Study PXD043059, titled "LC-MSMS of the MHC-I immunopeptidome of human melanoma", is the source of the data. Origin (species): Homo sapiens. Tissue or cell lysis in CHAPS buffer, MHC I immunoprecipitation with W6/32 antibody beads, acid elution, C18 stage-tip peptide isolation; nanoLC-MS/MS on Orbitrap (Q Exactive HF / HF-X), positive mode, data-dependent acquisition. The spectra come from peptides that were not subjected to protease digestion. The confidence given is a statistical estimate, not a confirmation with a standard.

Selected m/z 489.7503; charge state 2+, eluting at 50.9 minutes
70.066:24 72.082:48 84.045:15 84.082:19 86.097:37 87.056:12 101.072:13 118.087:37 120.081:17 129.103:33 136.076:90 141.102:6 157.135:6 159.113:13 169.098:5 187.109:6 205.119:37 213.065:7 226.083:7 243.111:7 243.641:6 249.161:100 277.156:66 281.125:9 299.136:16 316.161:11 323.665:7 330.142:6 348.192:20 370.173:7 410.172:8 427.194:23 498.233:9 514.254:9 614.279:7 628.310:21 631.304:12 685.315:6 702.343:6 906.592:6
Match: YLAPSNQSV (prob. 99%)
Modifications: none
Calculated mass: 977.4818 Da
Precursor mass error: +4.3 ppm
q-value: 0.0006
From protein: GPN-loop GTPase 2 (GPN2, Q9H9Y4)
Taxon: Homo sapiens
Observed mass: 977.486 Da
Order taken from the database: Y1-L2, P4-Q7
Fragment matches: 249.161 = a2 | 136.076 = imm(Y) | 277.156 = b2 | 72.082 = imm(V) | 118.087 = y1 | 205.119 = y2 | 86.097 = imm(L/I) | 70.066 = imm(P) | 427.194 = PSNQ internal | 628.310 = b6-H2O | 348.192 = b3 | 299.136 = PSN internal | 84.045 = imm(Q-NH3) | 101.072 = imm(Q) | 87.056 = imm(N) | 631.304 = y6 | 281.125 = PSN-H2O internal | 614.279 = y6-NH3 | 243.111 = NQ internal | 370.173 = APSN internal | 702.343 = y7 | 141.102 = AP-CO internal | 187.109 = y2-H2O | 330.142 = SNQ internal | 685.315 = y7-NH3 | 169.098 = AP internal